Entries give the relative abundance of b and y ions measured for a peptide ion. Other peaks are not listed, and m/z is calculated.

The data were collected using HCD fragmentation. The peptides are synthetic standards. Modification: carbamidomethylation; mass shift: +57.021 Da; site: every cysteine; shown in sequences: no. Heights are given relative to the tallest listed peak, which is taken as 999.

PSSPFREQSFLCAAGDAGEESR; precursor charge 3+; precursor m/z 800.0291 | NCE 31
<pre>
175.1190 ; intensité 147 y1
185.0921 ; intensité 297 b2
262.1510 ; intensité 200 y2
272.1241 ; intensité 88 b3
391.1936 ; intensité 116 y3
465.2274 ; intensité 62 b8²⁺
508.7434 ; intensité 158 b9²⁺
520.2361 ; intensité 63 y4
561.7277 ; intensité 48 y11²⁺
577.2576 ; intensité 364 y5
582.2776 ; intensité 224 b10²⁺
638.8196 ; intensité 142 b11²⁺
648.2947 ; intensité 705 y6
718.8350 ; intensité 108 b12²⁺
754.3536 ; intensité 108 b13²⁺
763.3217 ; intensité 225 y7
789.8721 ; intensité 51 b14²⁺
801.3890 ; intensité 40 b7
820.3431 ; intensité 999 y8
891.3802 ; intensité 867 y9
929.4476 ; intensité 63 b8
962.4174 ; intensité 599 y10
1016.4796 ; intensité 175 b9
1063.9817 ; intensité 173 y19²⁺
1107.4977 ; intensité 172 y20²⁺
1122.4480 ; intensité 439 y11
1151.0137 ; intensité 101 y21²⁺
1163.5480 ; intensité 225 b10
1235.5321 ; intensité 113 y12
1276.6321 ; intensité 232 b11
</pre>

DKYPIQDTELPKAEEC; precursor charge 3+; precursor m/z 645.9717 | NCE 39
<pre>
179.0485 ; intensité 999 y1
244.1292 ; intensité 328 b2
308.0911 ; intensité 116 y2
367.1629 ; intensité 104 y6²⁺
373.1976 ; intensité 17 b6²⁺
407.1925 ; intensité 484 b3
437.1337 ; intensité 28 y3
488.2262 ; intensité 10 y8²⁺
504.2453 ; intensité 135 b4
508.1708 ; intensité 69 y4
617.3293 ; intensité 207 b5
636.2657 ; intensité 136 y5
733.3185 ; intensité 825 y6
745.3879 ; intensité 59 b6
846.4026 ; intensité 88 y7
860.4149 ; intensité 50 b7
961.4625 ; intensité 27 b8
975.4452 ; intensité 24 y8
1076.4928 ; intensité 14 y9
1090.5051 ; intensité 61 b9
1191.5198 ; intensité 9 y10
1203.5892 ; intensité 11 b10
</pre>

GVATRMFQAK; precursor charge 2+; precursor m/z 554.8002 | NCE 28
<pre>
147.1128 ; intensité 865 y1
157.0972 ; intensité 348 b2
218.1499 ; intensité 608 y2
228.1343 ; intensité 103 b3
329.1819 ; intensité 116 b4
346.2085 ; intensité 94 y3
382.1996 ; intensité 46 b7²⁺
390.7129 ; intensité 47 y6²⁺
441.2367 ; intensité 61 y7²⁺
446.2289 ; intensité 111 b8²⁺
476.7553 ; intensité 395 y8²⁺
481.7475 ; intensité 58 b9²⁺
485.2831 ; intensité 121 b5
493.2769 ; intensité 68 y4
526.2895 ; intensité 104 y9²⁺
616.3235 ; intensité 158 b6
624.3174 ; intensité 119 y5
763.3920 ; intensité 452 b7
780.4185 ; intensité 145 y6
881.4662 ; intensité 187 y7
891.4506 ; intensité 999 b8
952.5033 ; intensité 630 y8
962.4877 ; intensité 877 b9
</pre>

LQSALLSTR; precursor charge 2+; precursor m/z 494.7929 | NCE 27
<pre>
175.1190 ; intensité 15 y1
242.1499 ; intensité 368 b2
276.1666 ; intensité 15 y2
295.1870 ; intensité 4 y5²⁺
329.1819 ; intensité 53 b3
363.1987 ; intensité 106 y3
400.2191 ; intensité 18 b4
438.2509 ; intensité 37 y8²⁺
476.2827 ; intensité 151 y4
513.3031 ; intensité 13 b5
589.3668 ; intensité 125 y5
626.3872 ; intensité 3 b6
660.4039 ; intensité 124 y6
747.4359 ; intensité 999 y7
875.4945 ; intensité 30 y8
</pre>

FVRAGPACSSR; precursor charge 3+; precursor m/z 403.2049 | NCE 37
<pre>
175.1190 ; intensité 382 y1
247.1441 ; intensité 31 b2
255.1105 ; intensité 25 y4²⁺
262.1510 ; intensité 192 y2
266.1555 ; intensité 41 b5²⁺
314.6819 ; intensité 44 b6²⁺
339.1554 ; intensité 9 y6²⁺
349.1830 ; intensité 540 y3
403.1847 ; intensité 10 y8²⁺
403.2452 ; intensité 202 b3
473.7318 ; intensité 6 b9²⁺
474.2823 ; intensité 87 b4
481.2353 ; intensité 134 y9²⁺
509.2137 ; intensité 636 y4
530.7695 ; intensité 177 y10²⁺
531.3038 ; intensité 999 b5
580.2508 ; intensité 356 y5
628.3566 ; intensité 28 b6
677.3035 ; intensité 42 y6
699.3937 ; intensité 133 b7
734.3250 ; intensité 56 y7
805.3621 ; intensité 85 y8
</pre>

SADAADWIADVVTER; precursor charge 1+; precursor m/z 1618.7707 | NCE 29
<pre>
175.1190 ; intensité 137 y1
405.2092 ; intensité 26 y3
504.2776 ; intensité 34 y4
531.2045 ; intensité 23 b6
603.3461 ; intensité 844 y5
717.2839 ; intensité 42 b7
718.3730 ; intensité 39 y6
789.4101 ; intensité 36 y7
830.3679 ; intensité 36 b8
902.4942 ; intensité 34 y8
1016.4319 ; intensité 45 b10
1088.5735 ; intensité 999 y9
1115.5004 ; intensité 56 b11
1203.6005 ; intensité 36 y10
1214.5688 ; intensité 31 b12
1345.6747 ; intensité 653 y12
1460.7015 ; intensité 59 y13
</pre>

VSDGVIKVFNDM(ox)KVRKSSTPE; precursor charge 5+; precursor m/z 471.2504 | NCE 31
<pre>
148.0604 ; intensité 112 y1
187.1077 ; intensité 115 b2
245.1132 ; intensité 999 y2
302.1347 ; intensité 9 b3
346.1609 ; intensité 26 y3
359.1561 ; intensité 153 b4
393.5448 ; intensité 19 y10³⁺
452.2484 ; intensité 11 y8²⁺
458.2245 ; intensité 15 b5
530.2953 ; intensité 13 b10²⁺
571.3086 ; intensité 28 b6
589.8135 ; intensité 49 y10²⁺
594.6453 ; intensité 100 y15³⁺
611.6732 ; intensité 23 b16³⁺
632.3400 ; intensité 162 y16³⁺
640.6839 ; intensité 17 b17³⁺
647.3270 ; intensité 38 y11²⁺
665.3629 ; intensité 101 y17³⁺
669.6946 ; intensité 46 b18³⁺
684.3700 ; intensité 377 y18³⁺
699.4036 ; intensité 48 b7
703.3771 ; intensité 14 b19³⁺
704.3484 ; intensité 69 y12²⁺
722.7123 ; intensité 112 y19³⁺
725.3740 ; intensité 21 b13²⁺
777.8827 ; intensité 115 y13²⁺
804.4210 ; intensité 31 y7
827.4169 ; intensité 158 y14²⁺
891.4644 ; intensité 76 y15²⁺
948.0064 ; intensité 27 y16²⁺
</pre>

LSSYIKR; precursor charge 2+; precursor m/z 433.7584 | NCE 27
<pre>
175.1190 ; intensité 145 y1
201.1234 ; intensité 330 b2
288.1554 ; intensité 18 b3
290.1843 ; intensité 70 y4²⁺
303.2139 ; intensité 107 y2
333.7003 ; intensité 569 y5²⁺
377.2163 ; intensité 863 y6²⁺
416.2980 ; intensité 218 y3
451.2187 ; intensité 26 b4
564.3028 ; intensité 9 b5
579.3613 ; intensité 287 y4
666.3933 ; intensité 999 y5
753.4254 ; intensité 902 y6
</pre>

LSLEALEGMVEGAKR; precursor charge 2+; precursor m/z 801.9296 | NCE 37
<pre>
175.1190 ; intensité 593 y1
201.1234 ; intensité 370 b2
303.2139 ; intensité 45 y2
314.2074 ; intensité 50 b3
431.2725 ; intensité 307 y4
443.2500 ; intensité 52 b4
514.2871 ; intensité 120 b5
560.3151 ; intensité 163 y5
659.3835 ; intensité 214 y6
790.4240 ; intensité 126 y7
847.4454 ; intensité 999 y8
976.4880 ; intensité 858 y9
1089.5721 ; intensité 679 y10
1160.6093 ; intensité 533 y11
1289.6519 ; intensité 298 y12
</pre>

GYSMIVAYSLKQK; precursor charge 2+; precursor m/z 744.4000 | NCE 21
<pre>
147.1128 ; intensité 150 y1
221.0921 ; intensité 45 b2
275.1714 ; intensité 166 y2
308.1241 ; intensité 195 b3
403.2664 ; intensité 148 y3
439.1646 ; intensité 264 b4
516.3504 ; intensité 68 y4
525.3213 ; intensité 80 y9²⁺
552.2487 ; intensité 385 b5
590.8416 ; intensité 184 y10²⁺
603.3824 ; intensité 266 y5
634.3575 ; intensité 547 y11²⁺
651.3171 ; intensité 224 b6
715.8892 ; intensité 89 y12²⁺
722.3542 ; intensité 280 b7
766.4457 ; intensité 463 y6
837.4828 ; intensité 719 y7
885.4175 ; intensité 141 b8
936.5513 ; intensité 999 y8
1049.6354 ; intensité 299 y9
1180.6758 ; intensité 28 y10
1213.6285 ; intensité 42 b11
1267.7079 ; intensité 34 y11
1341.6871 ; intensité 106 b12
</pre>

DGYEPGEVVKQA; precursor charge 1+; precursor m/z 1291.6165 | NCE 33
<pre>
218.1135 ; intensité 453 y2
336.1190 ; intensité 369 b3
346.2085 ; intensité 999 y3
445.2769 ; intensité 380 y4
465.1616 ; intensité 290 b4
544.3453 ; intensité 188 y5
562.2144 ; intensité 24 b5
619.2358 ; intensité 95 b6
673.3879 ; intensité 28 y6
730.4094 ; intensité 23 y7
748.2784 ; intensité 450 b7
827.4622 ; intensité 686 y8
847.3469 ; intensité 410 b8
946.4153 ; intensité 147 b9
956.5048 ; intensité 28 y9
1176.5895 ; intensité 24 y11
1202.5688 ; intensité 32 b11
</pre>

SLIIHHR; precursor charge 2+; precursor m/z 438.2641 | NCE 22
<pre>
175.1190 ; intensité 280 y1
201.1234 ; intensité 674 b2
281.6641 ; intensité 153 y4²⁺
312.1779 ; intensité 239 y2
314.2074 ; intensité 401 b3
338.2061 ; intensité 999 y5²⁺
394.7481 ; intensité 123 y6²⁺
427.2915 ; intensité 43 b4
449.2368 ; intensité 674 y3
562.3209 ; intensité 772 y4
564.3504 ; intensité 136 b5
675.4049 ; intensité 573 y5
701.4093 ; intensité 51 b6
</pre>

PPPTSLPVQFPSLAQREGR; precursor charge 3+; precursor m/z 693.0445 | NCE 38
<pre>
175.1190 ; intensité 146 y1
181.0951 ; intensité 61 y3²⁺
195.1128 ; intensité 134 b2
232.1404 ; intensité 197 y2
323.1750 ; intensité 10 y5²⁺
361.1830 ; intensité 40 y3
393.2133 ; intensité 22 b4
415.2356 ; intensité 12 y7²⁺
480.2453 ; intensité 14 b5
507.2780 ; intensité 138 y9²⁺
517.2841 ; intensité 13 y4
580.8122 ; intensité 94 y10²⁺
593.3293 ; intensité 54 b6
644.8415 ; intensité 113 y11²⁺
645.3427 ; intensité 77 y5
694.3757 ; intensité 78 y12²⁺
716.3798 ; intensité 19 y6
742.9020 ; intensité 999 y13²⁺
789.4505 ; intensité 45 b8
799.4441 ; intensité 117 y14²⁺
829.4639 ; intensité 14 y7
842.9601 ; intensité 213 y15²⁺
893.4839 ; intensité 280 y16²⁺
916.4959 ; intensité 19 y8
917.5091 ; intensité 39 b9
942.0103 ; intensité 546 y17²⁺
990.5367 ; intensité 90 y18²⁺
1013.5486 ; intensité 119 y9
1160.6171 ; intensité 38 y10
1161.6302 ; intensité 26 b11
1288.6757 ; intensité 19 y11
1484.7969 ; intensité 33 y13
</pre>